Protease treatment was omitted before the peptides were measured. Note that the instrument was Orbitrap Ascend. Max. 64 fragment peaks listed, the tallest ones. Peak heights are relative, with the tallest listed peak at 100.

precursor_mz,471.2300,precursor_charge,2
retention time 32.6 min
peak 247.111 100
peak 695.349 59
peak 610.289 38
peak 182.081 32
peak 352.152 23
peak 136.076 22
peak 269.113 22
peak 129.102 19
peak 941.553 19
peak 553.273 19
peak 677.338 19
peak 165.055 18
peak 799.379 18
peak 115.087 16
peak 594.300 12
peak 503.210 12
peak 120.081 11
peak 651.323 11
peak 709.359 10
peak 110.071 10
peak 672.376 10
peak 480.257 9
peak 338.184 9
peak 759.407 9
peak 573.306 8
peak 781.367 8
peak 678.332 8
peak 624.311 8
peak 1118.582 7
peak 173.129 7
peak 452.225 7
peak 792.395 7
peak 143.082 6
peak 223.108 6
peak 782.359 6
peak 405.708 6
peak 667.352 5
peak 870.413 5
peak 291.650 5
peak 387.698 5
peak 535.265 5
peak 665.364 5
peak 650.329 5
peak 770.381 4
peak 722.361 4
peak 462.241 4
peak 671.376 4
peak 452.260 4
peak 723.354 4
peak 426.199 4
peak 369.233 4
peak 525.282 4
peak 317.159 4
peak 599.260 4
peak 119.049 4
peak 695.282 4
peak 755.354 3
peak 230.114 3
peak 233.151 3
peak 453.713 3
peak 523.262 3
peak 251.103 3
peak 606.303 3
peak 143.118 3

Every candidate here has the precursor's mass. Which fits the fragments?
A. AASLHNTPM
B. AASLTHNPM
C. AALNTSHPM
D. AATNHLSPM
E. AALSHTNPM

Answer: A

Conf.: confident
Annotated peaks: 110.071 immonium H, 115.087 a2, 143.082 b2, 230.114 b3, 247.111 y2, 338.184 int SLH, 387.698 b8-H2O++, 452.225 int SLHN, 452.260 a5, 462.241 b5-H2O, 480.257 b5, 594.300 b6, 599.260 y5, 667.352 a7, 677.338 b7-H2O, 695.349 b7, 781.367 y7-H2O, 792.395 b8, 799.379 y7, 870.413 y8